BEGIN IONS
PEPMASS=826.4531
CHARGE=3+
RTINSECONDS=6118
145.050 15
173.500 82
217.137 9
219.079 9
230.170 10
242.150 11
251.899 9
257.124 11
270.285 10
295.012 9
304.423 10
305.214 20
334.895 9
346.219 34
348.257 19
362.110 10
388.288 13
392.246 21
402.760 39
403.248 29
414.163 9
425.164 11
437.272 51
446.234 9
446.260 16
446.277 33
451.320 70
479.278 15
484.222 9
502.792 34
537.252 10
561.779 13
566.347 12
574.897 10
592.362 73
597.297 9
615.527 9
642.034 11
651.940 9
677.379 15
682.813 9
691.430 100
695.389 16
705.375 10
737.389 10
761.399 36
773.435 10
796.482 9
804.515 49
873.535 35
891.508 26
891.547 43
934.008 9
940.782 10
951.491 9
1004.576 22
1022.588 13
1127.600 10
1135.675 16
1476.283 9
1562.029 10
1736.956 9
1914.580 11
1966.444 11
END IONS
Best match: [TMTpro]-SSLVLSMLQQMLM[Oxidation]EDK[TMTpro] (prob. 0.45); else [TMTpro]-SSLVLSMLQQM[Oxidation]LMEDK[TMTpro] (prob. 0.45)
These differ only in where the modification sits.
Protein match: RAB11-binding protein RELCH (Relch, A0A8I5ZRA1) | Residues: 647-662 | Organism: Rattus norvegicus | Observed mass: 2476.337 Da
Assignments, assuming the first: tag ion = 305.214; b1 = 392.246; y1 = 451.320; b2 = 479.278; y2 = 566.347; b3 = 592.362; y3-H2O = 677.379; b4 = 691.430; y3 = 695.389; b5 = 804.515; b6-H2O = 873.535; y5-CH4SO = 891.508; b6 = 891.547; b7-H2O = 1004.576; b7 = 1022.588; b8 = 1135.675

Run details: The sample derives from Rattus norvegicus. Peptides were produced with trypsin as the protease. Acquisition details: instrument Orbitrap Fusion, fragmentation HCD.